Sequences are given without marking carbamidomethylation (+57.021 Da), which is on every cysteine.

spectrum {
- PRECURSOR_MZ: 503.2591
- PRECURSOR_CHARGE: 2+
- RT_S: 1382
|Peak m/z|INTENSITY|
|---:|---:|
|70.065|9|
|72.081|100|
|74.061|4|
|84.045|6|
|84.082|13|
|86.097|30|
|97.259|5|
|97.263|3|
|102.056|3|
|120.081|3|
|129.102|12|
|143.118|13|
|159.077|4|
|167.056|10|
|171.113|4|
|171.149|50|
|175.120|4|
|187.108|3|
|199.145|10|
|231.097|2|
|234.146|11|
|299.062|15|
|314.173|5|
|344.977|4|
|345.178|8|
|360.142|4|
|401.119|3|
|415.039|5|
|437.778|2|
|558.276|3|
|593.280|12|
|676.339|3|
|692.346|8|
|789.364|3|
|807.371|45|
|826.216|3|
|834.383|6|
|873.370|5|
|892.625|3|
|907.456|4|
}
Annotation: 72.081 (Imm-V) | 74.061 (Imm-T) | 84.045 (Imm-E-H2O) | 84.082 (Imm-K-NH3) | 102.056 (Imm-E) | 129.102 (y1-H2O) | 171.149 (a2) | 199.145 (b2) | 231.097 (int TE) | 234.146 (y2) | 314.173 (b3) | 345.178 (y3-H2O) | 360.142 (int TEE) | 593.280 (y5) | 692.346 (y6) | 789.364 (y7-H2O) | 807.371 (y7)
Putative peptide: VVDVTEESK
Estimated probability: 99%
Modified residues: none
Precursor error: +1.0 ppm
Backbone bonds with an ion: 4 of 8
Taxon: Schistosoma mansoni
Observed mass: 1004.504 Da
Stretches of unproven order: T5-E7, S8-K9

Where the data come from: Sample: Schistosoma mansoni. Conditions of this sample: material: esophageal fragment; time: adult, 45 days after mouse infection. Proteins were cut into peptides with trypsin.